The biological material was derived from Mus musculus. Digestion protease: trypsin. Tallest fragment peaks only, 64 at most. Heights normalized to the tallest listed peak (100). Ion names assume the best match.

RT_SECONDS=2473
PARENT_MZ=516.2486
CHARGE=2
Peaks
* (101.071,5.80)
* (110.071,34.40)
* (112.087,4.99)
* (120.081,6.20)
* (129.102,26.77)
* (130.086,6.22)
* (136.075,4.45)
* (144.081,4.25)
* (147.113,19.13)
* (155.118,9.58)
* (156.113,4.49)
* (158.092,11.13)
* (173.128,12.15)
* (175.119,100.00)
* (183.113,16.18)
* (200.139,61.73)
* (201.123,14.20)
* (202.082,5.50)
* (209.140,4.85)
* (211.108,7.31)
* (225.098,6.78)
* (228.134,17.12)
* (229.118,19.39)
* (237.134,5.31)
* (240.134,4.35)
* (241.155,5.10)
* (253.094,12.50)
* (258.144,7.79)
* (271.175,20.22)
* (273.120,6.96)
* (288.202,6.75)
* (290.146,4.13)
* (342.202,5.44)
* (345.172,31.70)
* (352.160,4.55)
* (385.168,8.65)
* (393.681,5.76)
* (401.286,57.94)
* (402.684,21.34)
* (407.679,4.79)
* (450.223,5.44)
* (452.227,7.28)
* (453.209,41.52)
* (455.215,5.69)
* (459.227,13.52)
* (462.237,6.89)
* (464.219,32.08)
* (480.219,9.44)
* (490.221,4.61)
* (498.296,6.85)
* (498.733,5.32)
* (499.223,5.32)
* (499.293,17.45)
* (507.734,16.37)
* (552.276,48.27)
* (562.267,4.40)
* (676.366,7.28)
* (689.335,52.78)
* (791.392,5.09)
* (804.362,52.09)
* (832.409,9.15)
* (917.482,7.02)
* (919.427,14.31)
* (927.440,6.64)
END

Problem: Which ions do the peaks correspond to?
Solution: y1 at 175.119 | y2 at 290.146 | y3 at 453.209 | y4 at 552.276 | y5 at 689.335 | y5^2 at 345.172 | y6 at 804.362 | y6^2 at 402.684 | y7^2 at 459.227 | b2 at 228.134 | b4 at 480.219 | y1-NH3 at 158.092 | y2-NH3 at 273.120 | y6-H2O^2 at 393.681 | y7-H2O^2 at 450.223 | b2-NH3 at 211.108 | b5-NH3 at 562.267 | a2 at 200.139 | a4 at 452.227 | p-NH3^2 at 507.734 | int LD-CO at 201.123 | int HV-CO at 209.140 | int DH-CO at 225.098 | int LD at 229.118 | int HV at 237.134 | int DH at 253.094 | int DHV at 352.160 | imm(H) at 110.071 | imm(R-NH3) at 112.087 | imm(Y) at 136.075

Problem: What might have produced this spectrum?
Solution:
- NLDHVYDR, confident, 99%

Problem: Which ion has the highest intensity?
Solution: The ion observed at m/z 175.119 is y1. It represents the last residue (R), charge 1+.

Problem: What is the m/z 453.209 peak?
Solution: The ion y3 gives the peak at m/z 453.209; it corresponds to the last 3 residues (YDR), charge 1+.